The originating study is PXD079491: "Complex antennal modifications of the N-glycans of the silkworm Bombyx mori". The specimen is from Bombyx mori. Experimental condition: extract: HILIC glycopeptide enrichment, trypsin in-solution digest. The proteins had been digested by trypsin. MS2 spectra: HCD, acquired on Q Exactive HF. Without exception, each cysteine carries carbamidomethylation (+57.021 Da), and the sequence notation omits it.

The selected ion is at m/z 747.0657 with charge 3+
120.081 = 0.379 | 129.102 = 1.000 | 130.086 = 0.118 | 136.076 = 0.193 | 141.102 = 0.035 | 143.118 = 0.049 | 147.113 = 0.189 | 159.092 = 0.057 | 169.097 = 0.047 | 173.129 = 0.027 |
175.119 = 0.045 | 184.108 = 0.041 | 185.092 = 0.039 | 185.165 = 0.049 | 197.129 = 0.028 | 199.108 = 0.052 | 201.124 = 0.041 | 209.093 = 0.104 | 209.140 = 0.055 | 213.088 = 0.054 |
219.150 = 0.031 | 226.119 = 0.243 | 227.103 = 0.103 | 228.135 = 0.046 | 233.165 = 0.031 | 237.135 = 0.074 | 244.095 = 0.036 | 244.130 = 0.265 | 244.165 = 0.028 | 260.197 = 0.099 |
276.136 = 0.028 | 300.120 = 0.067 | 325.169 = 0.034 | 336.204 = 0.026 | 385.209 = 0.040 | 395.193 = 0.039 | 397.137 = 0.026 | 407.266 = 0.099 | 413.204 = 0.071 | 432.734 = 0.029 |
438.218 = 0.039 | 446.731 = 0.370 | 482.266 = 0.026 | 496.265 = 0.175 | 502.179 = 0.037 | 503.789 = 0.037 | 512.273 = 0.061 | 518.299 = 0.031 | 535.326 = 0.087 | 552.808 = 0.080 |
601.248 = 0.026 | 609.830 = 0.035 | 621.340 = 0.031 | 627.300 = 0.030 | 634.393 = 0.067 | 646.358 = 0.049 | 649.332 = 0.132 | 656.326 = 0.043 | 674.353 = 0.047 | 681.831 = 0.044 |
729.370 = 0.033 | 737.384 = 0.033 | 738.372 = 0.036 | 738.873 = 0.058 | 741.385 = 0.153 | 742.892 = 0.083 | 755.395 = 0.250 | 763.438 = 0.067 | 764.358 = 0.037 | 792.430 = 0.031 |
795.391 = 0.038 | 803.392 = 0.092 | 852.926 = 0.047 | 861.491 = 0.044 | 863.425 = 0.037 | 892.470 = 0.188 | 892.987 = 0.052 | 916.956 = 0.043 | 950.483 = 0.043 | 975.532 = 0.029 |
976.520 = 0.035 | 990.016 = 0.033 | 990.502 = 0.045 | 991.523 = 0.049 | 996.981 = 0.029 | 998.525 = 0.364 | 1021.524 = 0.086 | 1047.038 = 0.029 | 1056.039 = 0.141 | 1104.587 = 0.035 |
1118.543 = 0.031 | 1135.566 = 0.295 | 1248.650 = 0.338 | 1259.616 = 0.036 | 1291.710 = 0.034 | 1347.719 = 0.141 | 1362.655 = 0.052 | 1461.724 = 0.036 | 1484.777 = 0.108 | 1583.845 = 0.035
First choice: KDPDSIVHVINEEEVQFLK
Reliability: 99%
PTMs: none | Molecular formula: C100H159N25O33 | Monoisotopic mass: 2238.1532 Da | Error: +9.8 ppm | Intensity explained: 77% | Cleavages seen: 15 of 18 | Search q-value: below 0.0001 | Order not shown by the fragments: P3-I6
Annotation:
m/z 120.081: F immonium
m/z 129.102: y1-H2O
m/z 130.086: y1-NH3
m/z 147.113: y1
m/z 173.129: internal SI-CO
m/z 185.092: internal DP-CO
m/z 201.124: internal SI
m/z 209.140: internal VH-CO
m/z 213.088: internal DP
m/z 226.119: b2-H2O
m/z 227.103: b2-NH3
m/z 228.135: internal IN
m/z 237.135: internal VH
m/z 244.095: internal NE
m/z 244.130: b2
m/z 260.197: y2
m/z 276.136: internal QF
m/z 300.120: internal PDS
m/z 336.204: internal VHV
m/z 407.266: y3
m/z 413.204: internal PDSI
m/z 438.218: b8-NH3 2+
m/z 446.731: b8 2+
m/z 496.265: b9 2+
m/z 502.179: internal NEEE
m/z 512.273: internal PDSIV
m/z 518.299: y4-NH3
m/z 535.326: y4
m/z 552.808: b10 2+
m/z 609.830: b11 2+
m/z 634.393: y5
m/z 649.332: internal PDSIVH
m/z 656.326: b6
m/z 674.353: b12 2+
m/z 737.384: b7-H2O
m/z 738.372: b7-NH3
m/z 738.873: b13 2+
m/z 741.385: parent-NH3 3+
m/z 742.892: y12 2+
m/z 755.395: b7
m/z 763.438: y6
m/z 792.430: y13 2+
m/z 803.392: b14 2+
m/z 852.926: b15 2+
m/z 916.956: b16 2+
m/z 990.016: y17-NH3 2+
m/z 991.523: b9
m/z 998.525: y17 2+
m/z 1021.524: y8
m/z 1047.038: b18 2+
m/z 1056.039: y18 2+
m/z 1118.543: y9-NH3
m/z 1135.566: y9
m/z 1248.650: y10
m/z 1347.719: y11
m/z 1484.777: y12
m/z 1583.845: y13